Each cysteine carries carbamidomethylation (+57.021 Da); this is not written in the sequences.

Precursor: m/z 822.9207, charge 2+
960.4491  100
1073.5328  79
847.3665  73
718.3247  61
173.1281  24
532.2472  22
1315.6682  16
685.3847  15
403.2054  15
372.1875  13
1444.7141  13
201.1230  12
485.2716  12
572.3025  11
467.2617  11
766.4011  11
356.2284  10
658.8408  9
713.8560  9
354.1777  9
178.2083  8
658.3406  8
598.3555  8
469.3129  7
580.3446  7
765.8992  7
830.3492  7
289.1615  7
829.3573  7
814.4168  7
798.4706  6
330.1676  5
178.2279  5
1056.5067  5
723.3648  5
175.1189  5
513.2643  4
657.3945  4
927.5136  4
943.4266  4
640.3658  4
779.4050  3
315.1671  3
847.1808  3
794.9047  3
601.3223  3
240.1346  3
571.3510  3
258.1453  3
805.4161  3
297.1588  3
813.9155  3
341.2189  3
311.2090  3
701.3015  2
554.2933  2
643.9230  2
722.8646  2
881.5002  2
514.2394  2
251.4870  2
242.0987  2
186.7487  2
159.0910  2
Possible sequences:
  SIEK[GG]LLEWENNR, almost certain
Modified residues: a diglycine remnant of ubiquitin on K4 | Formula: C71H113N21O24 | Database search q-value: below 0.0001 | Protein: Cysteine-rich hydrophobic domain-containing protein 2 (CHIC2, Q9UKJ5) | Protein positions: 114-125 | Order not shown by the fragments: none
Fragment matches: 159.0910 = immonium W, 173.1281 = a2, 175.1189 = y1, 201.1230 = b2, 289.1615 = y2, 330.1676 = b3, 354.1777 = int EK[GG]-H2O, 356.2284 = int K[GG]L, 372.1875 = int EK[GG], 403.2054 = y3, 467.2617 = int IEK[GG]-H2O, 469.3129 = int K[GG]LL, 485.2716 = int IEK[GG], 514.2394 = y4-H2O, 532.2472 = y4, 554.2933 = b4-H2O, 572.3025 = b4, 598.3555 = int IEK[GG]L, 657.3945 = a5, 658.3406 = y9^2, 658.8408 = y9^2+i, 685.3847 = b5, 701.3015 = y5-NH3, 713.8560 = y10-H2O^2, 718.3247 = y5, 722.8646 = y10^2, 779.4050 = y11^2, 798.4706 = b6, 813.9155 = precursor-H2O^2, 829.3573 = y6-H2O, 830.3492 = y6-NH3, 847.3665 = y6, 927.5136 = b7, 943.4266 = y7-NH3, 960.4491 = y7, 1056.5067 = y8-NH3, 1073.5328 = y8, 1315.6682 = y9, 1444.7141 = y10

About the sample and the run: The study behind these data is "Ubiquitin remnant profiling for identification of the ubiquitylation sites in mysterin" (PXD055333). The analysed material came from Homo sapiens. Sample details: strain: HEK293T; material: cells; genotype: mysterin wild type overexpression; extract: K-ε-GG ubiquitin remnant peptide enrichment. Digestion enzyme: trypsin. Instrument: Orbitrap Fusion Lumos, HCD.